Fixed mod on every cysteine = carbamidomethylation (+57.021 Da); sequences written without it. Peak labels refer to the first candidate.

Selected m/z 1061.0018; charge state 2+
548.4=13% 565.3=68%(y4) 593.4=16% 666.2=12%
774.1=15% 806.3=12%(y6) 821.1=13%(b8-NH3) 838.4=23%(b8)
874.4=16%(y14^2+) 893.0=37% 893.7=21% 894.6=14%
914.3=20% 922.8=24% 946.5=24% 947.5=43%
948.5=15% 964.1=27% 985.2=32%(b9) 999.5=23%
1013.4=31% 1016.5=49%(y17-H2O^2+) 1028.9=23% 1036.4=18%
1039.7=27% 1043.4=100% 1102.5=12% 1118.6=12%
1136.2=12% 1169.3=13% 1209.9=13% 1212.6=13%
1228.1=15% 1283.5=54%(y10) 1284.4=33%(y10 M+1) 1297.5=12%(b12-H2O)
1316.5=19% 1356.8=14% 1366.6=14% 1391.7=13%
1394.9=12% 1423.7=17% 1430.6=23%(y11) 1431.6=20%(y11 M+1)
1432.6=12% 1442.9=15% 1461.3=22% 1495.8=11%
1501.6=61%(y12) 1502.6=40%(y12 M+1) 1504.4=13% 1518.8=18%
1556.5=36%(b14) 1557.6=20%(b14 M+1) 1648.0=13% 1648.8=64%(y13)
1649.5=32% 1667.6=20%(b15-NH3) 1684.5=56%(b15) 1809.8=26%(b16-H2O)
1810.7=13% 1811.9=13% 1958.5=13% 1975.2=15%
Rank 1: ATSNVFAM[+15.9949]FDQSQIQE[+14.0157]FK
Match confidence: 90%
Error: +0.3 ppm
Bond coverage: 9 of 17
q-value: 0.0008

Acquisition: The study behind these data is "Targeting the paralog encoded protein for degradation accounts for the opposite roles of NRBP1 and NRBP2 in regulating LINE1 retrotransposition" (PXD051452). The sample under study is from Homo sapiens. Experimental condition: strain: MCF-7; material: cells; extract: immunoprecipitate, in-gel trypsin digest. The protein sample was treated with trypsin for digestion. Fragment masses are of low resolution, good to about 0.5 m/z.